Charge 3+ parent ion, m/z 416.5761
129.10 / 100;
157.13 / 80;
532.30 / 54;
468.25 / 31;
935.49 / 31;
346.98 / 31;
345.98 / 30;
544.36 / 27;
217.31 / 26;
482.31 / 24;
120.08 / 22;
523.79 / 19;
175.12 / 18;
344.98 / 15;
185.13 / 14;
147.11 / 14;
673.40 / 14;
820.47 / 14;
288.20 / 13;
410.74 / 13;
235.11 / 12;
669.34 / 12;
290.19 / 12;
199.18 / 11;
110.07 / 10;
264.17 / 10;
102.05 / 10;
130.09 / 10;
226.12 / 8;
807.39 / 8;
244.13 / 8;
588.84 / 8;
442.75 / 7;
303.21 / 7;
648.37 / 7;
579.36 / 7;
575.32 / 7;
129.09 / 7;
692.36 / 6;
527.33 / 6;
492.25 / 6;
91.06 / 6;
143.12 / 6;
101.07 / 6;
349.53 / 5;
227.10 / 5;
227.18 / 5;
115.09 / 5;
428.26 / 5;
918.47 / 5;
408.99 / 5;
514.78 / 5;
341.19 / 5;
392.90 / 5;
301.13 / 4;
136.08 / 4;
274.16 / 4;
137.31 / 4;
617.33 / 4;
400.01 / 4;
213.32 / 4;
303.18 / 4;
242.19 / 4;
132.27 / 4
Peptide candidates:
#1 ALKDFEQLRK (0.99)
PTMs: none; Monoisotopic mass: 1246.7034 Da; Cleavages seen: 8 of 9; Taxon: Mus musculus; Observed mass: 1246.706 Da
Identified fragments:
- Q immonium, 101.07
- E immonium, 102.05
- F immonium, 120.08
- y1-18, 129.10
- y1-17, 130.09
- y1, 147.11
- a2, 157.13
- b2, 185.13
- internal-LK, 242.19
- internal-KD, 244.13
- y4-17^2, 264.17
- y2, 303.21
- y9^3, 392.90
- y6^2, 410.74
- y7^2, 468.25
- y8-17^2, 523.79
- y4-17, 527.33
- y8^2, 532.30
- y4, 544.36
- b5, 575.32
- y9^2, 588.84
- y5, 673.40
- y6, 820.47
- y7-17, 918.47
- y7, 935.49

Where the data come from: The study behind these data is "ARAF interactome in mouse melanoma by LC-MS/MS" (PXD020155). The material is from Mus musculus. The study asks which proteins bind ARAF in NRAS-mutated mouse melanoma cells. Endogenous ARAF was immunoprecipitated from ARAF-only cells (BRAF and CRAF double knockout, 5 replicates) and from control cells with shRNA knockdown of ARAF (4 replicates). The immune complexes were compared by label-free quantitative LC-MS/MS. Sample conditions: strain: NRAS-mutated mouse melanoma cells; material: cultured melanoma cells; medium: HAM F-12 with 10% fetal bovine serum; extract: anti-ARAF immunoprecipitation, on-bead tryptic digest. Proteolytic enzyme: trypsin. Spectra were acquired by HCD fragmentation; the instrument was Q Exactive HF-X.